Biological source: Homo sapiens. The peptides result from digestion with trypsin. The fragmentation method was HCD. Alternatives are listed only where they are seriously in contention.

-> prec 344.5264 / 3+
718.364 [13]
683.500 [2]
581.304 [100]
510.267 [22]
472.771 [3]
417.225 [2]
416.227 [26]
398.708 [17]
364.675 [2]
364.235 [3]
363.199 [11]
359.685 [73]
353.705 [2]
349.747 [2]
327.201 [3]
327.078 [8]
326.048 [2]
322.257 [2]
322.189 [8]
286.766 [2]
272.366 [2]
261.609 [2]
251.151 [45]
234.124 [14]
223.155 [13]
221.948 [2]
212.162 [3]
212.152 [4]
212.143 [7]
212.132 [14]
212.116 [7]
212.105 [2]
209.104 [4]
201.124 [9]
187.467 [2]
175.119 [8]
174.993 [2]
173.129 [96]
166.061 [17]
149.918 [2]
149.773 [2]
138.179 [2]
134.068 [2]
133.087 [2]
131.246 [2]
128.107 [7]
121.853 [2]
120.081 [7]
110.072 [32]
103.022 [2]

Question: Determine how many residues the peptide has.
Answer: 9 residues long.

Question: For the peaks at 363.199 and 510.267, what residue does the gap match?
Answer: gap=147.068; residue=phenylalanine (F); residue mass=147.068

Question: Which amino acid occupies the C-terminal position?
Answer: Arginine, i.e. R.

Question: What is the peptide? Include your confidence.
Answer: SLLHAFSTR
Conf.: 99%
Other candidates: none

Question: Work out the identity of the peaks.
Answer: 175.119 is y1 +R, 363.199 is y3 +ST, 510.267 is y4 +F, 581.304 is y5 +A, 718.364 is y6 +H, 359.685 is y6++, 416.227 is y7++ +L, 472.771 is y8++ +L, 201.124 is b2 +SL, 173.129 is a2, 209.104 is int HA, 223.155 is int LH-CO, 251.151 is int LH, 322.189 is int LHA, 364.235 is int LLH, 110.072 is immonium H, 120.081 is immonium F